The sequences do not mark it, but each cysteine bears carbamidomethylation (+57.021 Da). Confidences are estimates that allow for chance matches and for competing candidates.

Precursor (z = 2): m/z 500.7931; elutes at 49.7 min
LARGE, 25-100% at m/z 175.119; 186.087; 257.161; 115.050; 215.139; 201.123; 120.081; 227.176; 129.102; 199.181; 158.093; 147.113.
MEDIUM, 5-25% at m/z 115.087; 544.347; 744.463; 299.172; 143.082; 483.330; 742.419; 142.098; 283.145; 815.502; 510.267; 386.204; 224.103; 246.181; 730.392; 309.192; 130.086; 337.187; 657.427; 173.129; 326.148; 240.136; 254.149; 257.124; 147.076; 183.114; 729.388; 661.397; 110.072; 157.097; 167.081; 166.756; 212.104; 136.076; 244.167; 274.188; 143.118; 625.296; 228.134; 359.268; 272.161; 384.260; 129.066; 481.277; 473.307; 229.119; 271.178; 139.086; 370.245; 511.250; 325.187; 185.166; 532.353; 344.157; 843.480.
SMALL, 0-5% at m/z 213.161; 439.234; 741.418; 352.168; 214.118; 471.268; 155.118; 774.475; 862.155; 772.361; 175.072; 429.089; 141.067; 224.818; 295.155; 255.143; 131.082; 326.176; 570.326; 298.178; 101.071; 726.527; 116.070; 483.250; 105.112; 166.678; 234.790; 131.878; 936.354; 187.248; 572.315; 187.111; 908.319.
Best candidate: [+43.0058]-AAASIANIVK
How sure: high
Elemental formula: C43H77N13O14
Calculated monoisotopic mass: 999.5713 Da
Explained intensity: 33%
Bond coverage: 9 of 9
Species: Homo sapiens
Neutral mass: 999.572 Da
Peak assignments:
115.050 b1
129.102 y1-H2O
130.086 y1-NH3
147.113 y1
158.093 a2
186.087 b2
246.181 y2
254.149 int(ASI-H2O)
257.124 b3
272.161 int(ASI)
299.172 int(IAN)
326.148 b4-H2O
344.157 b4
359.268 y3
386.204 int(SIAN)
439.234 b5-H2O
473.307 y4
510.267 b6-H2O
544.347 y5
625.296 b7-NH3
657.427 y6
744.463 y7
815.502 y8

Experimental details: The origin of the sample is Homo sapiens. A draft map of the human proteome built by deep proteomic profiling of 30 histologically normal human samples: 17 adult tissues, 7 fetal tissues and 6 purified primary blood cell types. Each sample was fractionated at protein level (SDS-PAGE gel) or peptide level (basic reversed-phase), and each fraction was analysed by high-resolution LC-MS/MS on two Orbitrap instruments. Sample details: clinical group: histologically normal; time: adult; material: CD4+ T cells; extract: basic reversed-phase peptide fractionation; method: basic reversed-phase fractionation, LTQ Orbitrap Velos; fraction: 12. The spectra were recorded with HCD fragmentation.